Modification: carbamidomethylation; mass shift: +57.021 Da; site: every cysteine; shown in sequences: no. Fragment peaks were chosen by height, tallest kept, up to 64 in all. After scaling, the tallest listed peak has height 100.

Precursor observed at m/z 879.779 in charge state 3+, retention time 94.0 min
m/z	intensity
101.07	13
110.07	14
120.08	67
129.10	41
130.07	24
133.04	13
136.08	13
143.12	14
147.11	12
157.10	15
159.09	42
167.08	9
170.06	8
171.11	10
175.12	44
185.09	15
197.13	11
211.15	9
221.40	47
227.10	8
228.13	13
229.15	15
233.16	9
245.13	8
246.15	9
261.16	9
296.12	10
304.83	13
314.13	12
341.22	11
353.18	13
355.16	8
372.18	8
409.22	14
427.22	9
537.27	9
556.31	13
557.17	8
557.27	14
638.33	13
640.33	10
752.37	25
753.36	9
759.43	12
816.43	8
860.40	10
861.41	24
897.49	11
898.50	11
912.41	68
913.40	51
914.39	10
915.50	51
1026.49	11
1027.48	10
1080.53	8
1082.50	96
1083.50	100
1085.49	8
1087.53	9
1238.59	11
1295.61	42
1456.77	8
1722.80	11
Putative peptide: ELGAFGLQVPSELGGVGLCNTQYAR via the M+1 peak
Estimated confidence: 0.90
Molecular formula: C115H182N32O37S | Matched intensity: 66% | Bonds covered: 12 of 24 | Neutral mass: 2636.315 Da (M+1 peak) | Stretches of unproven order: E1-Q8, P10-L13, G15-V16, G17-L18
Fragment matches: 101.07 [immonium Q]; 120.08 [immonium F]; 129.10 [int(GV-CO)]; 133.04 [immonium C(cam)]; 136.08 [immonium Y]; 143.12 [int(LG-CO)]; 157.10 [int(GV)]; 167.08 [int(PS-H2O)]; 171.11 [int(LG)]; 175.12 [y1]; 185.09 [int(PS)]; 197.13 [int(VP)]; 228.13 [int(QV)]; 246.15 [y2]; 296.12 [int(PSE-H2O)]; 314.13 [int(PSE)]; 341.22 [int(LQV)]; 353.18 [b4-H2O]; 409.22 [y3]; 537.27 [y4]; 557.27 [b6-H2O]; 638.33 [y5]; 752.37 [y6]; 816.43 [b8]; 861.41 [y16++]; 897.49 [b9-H2O]; 898.50 [b9-H2O iso1]; 912.41 [y7]; 915.50 [b9]; 1082.50 [y9]; 1083.50 [y9 iso1]; 1238.59 [y11]; 1295.61 [y12]

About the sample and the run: The biological material was derived from Homo sapiens. Experimental condition: material: liver tissue; method: LC-MS/MS, Q Exactive HF. The protease used was trypsin. Tandem mass spectra were obtained by HCD.